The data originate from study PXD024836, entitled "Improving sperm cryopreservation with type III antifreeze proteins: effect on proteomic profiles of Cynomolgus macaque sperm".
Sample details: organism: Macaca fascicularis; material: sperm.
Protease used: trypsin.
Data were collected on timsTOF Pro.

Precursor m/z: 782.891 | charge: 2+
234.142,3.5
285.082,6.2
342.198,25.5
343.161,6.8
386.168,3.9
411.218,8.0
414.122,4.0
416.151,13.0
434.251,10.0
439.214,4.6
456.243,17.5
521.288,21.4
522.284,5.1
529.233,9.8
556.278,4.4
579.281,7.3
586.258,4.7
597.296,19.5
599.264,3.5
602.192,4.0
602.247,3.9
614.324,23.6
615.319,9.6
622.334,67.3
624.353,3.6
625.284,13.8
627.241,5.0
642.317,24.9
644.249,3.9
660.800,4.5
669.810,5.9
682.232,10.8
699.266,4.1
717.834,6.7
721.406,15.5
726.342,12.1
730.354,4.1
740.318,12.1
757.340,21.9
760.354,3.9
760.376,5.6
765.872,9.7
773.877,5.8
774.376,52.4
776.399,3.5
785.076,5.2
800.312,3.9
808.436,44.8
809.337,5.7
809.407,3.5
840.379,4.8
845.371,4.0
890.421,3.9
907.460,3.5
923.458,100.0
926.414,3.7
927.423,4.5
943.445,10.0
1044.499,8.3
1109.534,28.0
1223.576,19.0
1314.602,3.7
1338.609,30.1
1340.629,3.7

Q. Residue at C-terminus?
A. K (lysine).

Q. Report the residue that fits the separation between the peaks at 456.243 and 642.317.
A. The residue mass of tryptophan (W) is 186.079, which matches the gap of 186.074.

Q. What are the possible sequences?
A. LLDNWDSVTSTVSK [99%]

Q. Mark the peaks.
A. 234.142 (y2 +SK) | 434.251 (y4 +TV) | 521.288 (y5 +S) | 622.334 (y6 +T) | 721.406 (y7 +V) | 808.436 (y8 +S) | 923.458 (y9 +D) | 1109.534 (y10 +W) | 1223.576 (y11 +N) | 1338.609 (y12 +D) | 669.810 (y12++) | 726.342 (y13++ +L) | 342.198 (b3 +LLD) | 456.243 (b4 +N) | 642.317 (b5 +W) | 757.340 (b6 +D) | 943.445 (b8 +SV) | 1044.499 (b9 +T) | 660.800 (y12-H2O++) | 717.834 (y13-NH3++) | 439.214 (b4-NH3) | 625.284 (b5-NH3) | 740.318 (b6-NH3) | 926.414 (b8-NH3) | 1314.602 (b12-NH3) | 614.324 (a5) | 773.877 (prec-H2O++) | 774.376 (prec-NH3++) | 416.151 (int(DNW)) | 529.233 (int(LDNW))